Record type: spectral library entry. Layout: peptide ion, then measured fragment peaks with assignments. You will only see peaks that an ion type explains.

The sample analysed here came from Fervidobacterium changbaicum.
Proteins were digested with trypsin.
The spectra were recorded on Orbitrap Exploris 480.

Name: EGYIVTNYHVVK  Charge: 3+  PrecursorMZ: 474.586
(129.102 25) [y1-18] | (130.086 9) [y1-17] | (136.076 100) [imm Y] | (147.113 14) [y1] |
(169.061 9) [b2-18] | (173.128 12) [y3(2+)] | (185.165 17) [int. IV-28] | (187.071 4) [b2] |
(201.123 7) [int. VT] | (213.159 5) [int. IV] | (216.099 5) [int. TN] | (237.133 3) [int. HV] |
(246.181 8) [y2] | (249.160 14) [int. YI-28] | (277.155 3) [int. YI] | (332.124 3) [b3-18] |
(345.249 3) [y3] | (350.135 3) [b3] | (380.210 2) [y6(2+)] | (400.198 3) [int. YHV] |
(415.173 4) [int. NYH] | (422.220 3) [y7-17(2+)] | (430.734 12) [y7(2+)] | (445.210 3) [b4-18] |
(480.270 6) [y8(2+)] | (482.308 7) [y4] | (514.240 3) [int. NYHV] | (516.216 7) [int. TNYH] |
(645.373 9) [y5] | (759.413 15) [y6] | (860.461 26) [y7] | (959.529 6) [y8]
Confidence in the match: firm